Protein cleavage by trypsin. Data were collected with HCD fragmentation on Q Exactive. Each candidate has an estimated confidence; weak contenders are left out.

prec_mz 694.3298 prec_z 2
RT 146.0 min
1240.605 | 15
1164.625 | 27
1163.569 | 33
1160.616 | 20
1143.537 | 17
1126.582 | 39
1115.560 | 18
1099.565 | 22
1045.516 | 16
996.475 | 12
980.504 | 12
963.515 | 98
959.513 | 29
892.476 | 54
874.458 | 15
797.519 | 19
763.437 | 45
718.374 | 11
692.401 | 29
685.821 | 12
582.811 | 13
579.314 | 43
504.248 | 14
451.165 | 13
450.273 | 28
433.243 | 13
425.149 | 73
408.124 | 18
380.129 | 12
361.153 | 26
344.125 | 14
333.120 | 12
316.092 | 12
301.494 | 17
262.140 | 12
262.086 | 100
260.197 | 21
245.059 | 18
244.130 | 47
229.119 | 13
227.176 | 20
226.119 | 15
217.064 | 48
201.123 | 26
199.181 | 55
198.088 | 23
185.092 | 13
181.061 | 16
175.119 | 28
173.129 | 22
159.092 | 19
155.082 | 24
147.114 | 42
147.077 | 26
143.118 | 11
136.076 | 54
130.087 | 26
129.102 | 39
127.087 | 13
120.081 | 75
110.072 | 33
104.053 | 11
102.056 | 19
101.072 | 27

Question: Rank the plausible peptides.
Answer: M(ox)NYAEAIEW(kyn)LK [fairly confident, 90%]

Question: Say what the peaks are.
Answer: y1 (147.114) | y2 (260.197) | y3 (450.273) | y4 (579.314) | y5 (692.401) | y6 (763.437) | y7 (892.476) | y8 (963.515) | y9 (1126.582) | b2 (262.086) | b3 (425.149) | y1-18 (129.102) | y1-17 (130.087) | y3-17 (433.243) | y7-18 (874.458) | b2-64 (198.088) | b2-17 (245.059) | b3-64 (361.153) | b3-17 (408.124) | p-17^2 (685.821) | internal AIEW(kyn) (504.248) | Imm-E (102.056) | Imm-M (104.053) | Imm-Y (136.076) | Imm-W (159.092)